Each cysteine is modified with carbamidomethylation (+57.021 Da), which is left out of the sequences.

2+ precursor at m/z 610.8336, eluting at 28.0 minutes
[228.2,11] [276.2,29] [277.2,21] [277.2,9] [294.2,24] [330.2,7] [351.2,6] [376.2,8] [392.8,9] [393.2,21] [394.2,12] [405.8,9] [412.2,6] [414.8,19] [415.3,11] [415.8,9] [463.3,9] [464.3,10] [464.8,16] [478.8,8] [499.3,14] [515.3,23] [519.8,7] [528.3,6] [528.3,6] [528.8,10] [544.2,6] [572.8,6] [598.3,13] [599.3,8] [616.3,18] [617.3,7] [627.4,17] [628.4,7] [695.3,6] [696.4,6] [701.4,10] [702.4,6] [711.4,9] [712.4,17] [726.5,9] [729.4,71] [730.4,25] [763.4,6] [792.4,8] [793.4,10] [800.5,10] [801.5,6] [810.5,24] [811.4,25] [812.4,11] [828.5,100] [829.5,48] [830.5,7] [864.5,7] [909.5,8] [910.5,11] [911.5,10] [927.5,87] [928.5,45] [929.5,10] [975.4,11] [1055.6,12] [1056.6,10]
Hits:
- SNKGQTLVVQF	0.99
Modifications: none
Formula: C54H89N15O17
Monoisotopic mass: 1219.6561 Da
Mass error: -2.8 ppm
Explained intensity: 69%
Bonds covered: 7 of 10
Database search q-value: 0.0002
Protein: Calreticulin (CALR, P27797)
Organism: Homo sapiens
Explained peaks: 294.2 is y2; 393.2 is y3; 330.2 is b3; 515.3 is b5; 616.3 is b6; 729.4 is b7; 828.5 is b8; 414.8 is b8^2; 927.5 is b9; 464.3 is b9^2; 1055.6 is b10; 528.3 is b10^2; 276.2 is y2-18; 376.2 is y3-17; 598.3 is b6-18; 711.4 is b7-18; 712.4 is b7-17; 810.5 is b8-18; 811.4 is b8-17; 909.5 is b9-18; 910.5 is b9-17; 701.4 is a7; 800.5 is a8; 617.3 is b6+i; 730.4 is b7+i; 812.4 is b8-17+i; 829.5 is b8+i; 928.5 is b9+i; 1056.6 is b10+i

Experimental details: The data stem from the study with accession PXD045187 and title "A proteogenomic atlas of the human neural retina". Derived from Homo sapiens. For digestion, chymotrypsin was used. Acquired on timsTOF Pro 2. Expect fragment mass errors of up to 0.5 m/z.